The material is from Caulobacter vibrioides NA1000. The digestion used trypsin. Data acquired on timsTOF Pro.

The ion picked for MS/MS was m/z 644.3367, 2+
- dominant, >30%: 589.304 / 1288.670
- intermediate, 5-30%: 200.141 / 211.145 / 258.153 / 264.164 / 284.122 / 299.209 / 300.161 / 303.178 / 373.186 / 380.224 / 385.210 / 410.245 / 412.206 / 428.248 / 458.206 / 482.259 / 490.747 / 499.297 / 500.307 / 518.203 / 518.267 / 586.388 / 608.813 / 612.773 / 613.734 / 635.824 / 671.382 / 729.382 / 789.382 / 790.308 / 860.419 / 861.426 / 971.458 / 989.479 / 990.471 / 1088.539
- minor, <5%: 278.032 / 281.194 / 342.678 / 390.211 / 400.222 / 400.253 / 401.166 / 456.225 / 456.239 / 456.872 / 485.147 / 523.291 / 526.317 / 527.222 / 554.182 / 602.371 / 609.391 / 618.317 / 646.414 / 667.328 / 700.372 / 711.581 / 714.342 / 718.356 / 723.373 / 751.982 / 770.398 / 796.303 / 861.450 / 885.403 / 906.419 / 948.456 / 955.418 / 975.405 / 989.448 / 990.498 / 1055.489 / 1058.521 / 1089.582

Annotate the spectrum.
y_2: 303.178
y_3: 390.211
y_4: 518.267
y_5: 589.304
y_6: 718.356
y_7: 789.382
y_8: 860.419
y_9: 989.479
y_10: 1088.539
y_11(2+): 608.813
b_2: 200.141
b_3: 299.209
b_4: 428.248
b_5: 499.297
b_8: 770.398
y_3-NH3: 373.186
y_9-H2O: 971.458
b_3-H2O: 281.194
b_4-H2O: 410.245
b_5-NH3: 482.259
a_4: 400.253
p-NH3(2+): 635.824
int EAAE: 401.166

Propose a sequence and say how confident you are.
AKVEAAEAQSQR
Match confidence: secure, 99%

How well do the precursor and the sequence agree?
The error is +0.8 ppm, given a calculated m/z of 644.3362.